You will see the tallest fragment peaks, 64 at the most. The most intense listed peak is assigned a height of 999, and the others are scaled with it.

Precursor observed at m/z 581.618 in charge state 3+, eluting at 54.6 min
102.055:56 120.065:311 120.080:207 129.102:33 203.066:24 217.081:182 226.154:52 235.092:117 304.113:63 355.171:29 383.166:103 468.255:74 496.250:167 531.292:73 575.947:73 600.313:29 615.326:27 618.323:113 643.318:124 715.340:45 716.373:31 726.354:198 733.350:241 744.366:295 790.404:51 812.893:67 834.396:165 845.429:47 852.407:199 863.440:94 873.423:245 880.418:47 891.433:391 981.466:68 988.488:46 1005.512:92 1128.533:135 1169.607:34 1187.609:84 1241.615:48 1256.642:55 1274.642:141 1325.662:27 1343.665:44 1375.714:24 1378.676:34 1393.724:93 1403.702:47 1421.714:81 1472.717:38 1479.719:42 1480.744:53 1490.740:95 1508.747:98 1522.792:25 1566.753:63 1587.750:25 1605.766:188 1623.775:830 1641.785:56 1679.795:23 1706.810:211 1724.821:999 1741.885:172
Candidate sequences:
- TGSHIFTFPKASFSDT (99%)
PTMs: none
Backbone bonds with an ion: 12 of 15
Protein: E3 ubiquitin-protein ligase TRIM38 (TRIM38, Q58DK8)
Organism: Bos taurus
Precursor neutral mass: 1741.832 Da
Stretches of unproven order: G2-H4, K10-A11
Ion assignments: 120.065: y1, 235.092: y2, 852.407: y8, 1641.785: y15, 383.166: b4, 496.250: b5, 643.318: b6, 744.366: b7, 891.433: b8, 988.488: b9, 1187.609: b11, 1274.642: b12, 1421.714: b13, 1508.747: b14, 1623.775: b15, 102.055: y1-H2O, 217.081: y2-H2O, 304.113: y3-H2O, 834.396: y8-H2O, 981.466: y9-H2O, 1479.719: y13-H2O, 1566.753: y14-H2O, 726.354: b7-H2O, 873.423: b8-H2O, 1169.607: b11-H2O, 1256.642: b12-H2O, 1403.702: b13-H2O, 1490.740: b14-H2O, 1605.766: b15-H2O, 355.171: a4, 468.255: a5, 615.326: a6, 716.373: a7, 863.440: a8, 1393.724: a13, 1480.744: a14, 203.066: internal-SD, 226.154: internal-PK, 531.292: internal-PKASF, 618.323: internal-PKASFS, 120.080: F immonium

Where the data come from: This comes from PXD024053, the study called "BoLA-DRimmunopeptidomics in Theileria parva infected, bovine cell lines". The analysed material came from Bos taurus. Note that the peptides were measured with no protease digestion.